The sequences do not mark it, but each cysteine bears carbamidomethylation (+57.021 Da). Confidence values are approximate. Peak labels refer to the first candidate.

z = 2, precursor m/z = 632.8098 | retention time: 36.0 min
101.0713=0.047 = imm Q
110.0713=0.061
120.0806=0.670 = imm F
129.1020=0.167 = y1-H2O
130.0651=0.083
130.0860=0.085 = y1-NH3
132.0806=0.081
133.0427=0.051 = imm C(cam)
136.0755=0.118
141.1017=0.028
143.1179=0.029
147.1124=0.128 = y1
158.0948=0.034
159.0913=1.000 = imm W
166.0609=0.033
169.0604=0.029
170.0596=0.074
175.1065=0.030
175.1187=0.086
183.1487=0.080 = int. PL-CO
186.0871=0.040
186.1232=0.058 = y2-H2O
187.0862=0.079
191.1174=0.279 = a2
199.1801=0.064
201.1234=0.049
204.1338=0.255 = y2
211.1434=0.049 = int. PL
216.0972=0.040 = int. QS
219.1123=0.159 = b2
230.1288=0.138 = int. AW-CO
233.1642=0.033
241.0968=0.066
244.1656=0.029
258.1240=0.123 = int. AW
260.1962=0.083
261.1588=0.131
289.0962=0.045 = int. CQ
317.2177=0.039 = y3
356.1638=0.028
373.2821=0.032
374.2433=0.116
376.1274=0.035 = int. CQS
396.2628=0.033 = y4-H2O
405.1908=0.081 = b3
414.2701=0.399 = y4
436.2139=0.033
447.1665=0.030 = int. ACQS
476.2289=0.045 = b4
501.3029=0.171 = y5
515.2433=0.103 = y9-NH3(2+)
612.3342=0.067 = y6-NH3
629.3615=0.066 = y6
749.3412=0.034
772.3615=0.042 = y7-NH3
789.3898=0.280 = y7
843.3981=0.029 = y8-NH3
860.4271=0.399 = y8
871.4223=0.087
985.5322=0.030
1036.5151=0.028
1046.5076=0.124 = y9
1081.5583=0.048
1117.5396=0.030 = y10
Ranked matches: {"FAWACQSPLGK": "99%"}
Modifications: only the fixed ones | Calculated monoisotopic mass: 1263.6070 Da | Bond coverage: 10 of 10 | Protein match: Nuclear pore complex protein Nup205 (NUP205, Q92621) | Measured neutral mass: 1263.605 Da

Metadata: In terms of species, the sample is from Homo sapiens. Conditions of this sample: run type: fraction series; strain: MHCC97H; material: cells; health: hepatocellular carcinoma; method: Q Exactive, data-dependent LC-MS/MS. Spectra were acquired by HCD fragmentation.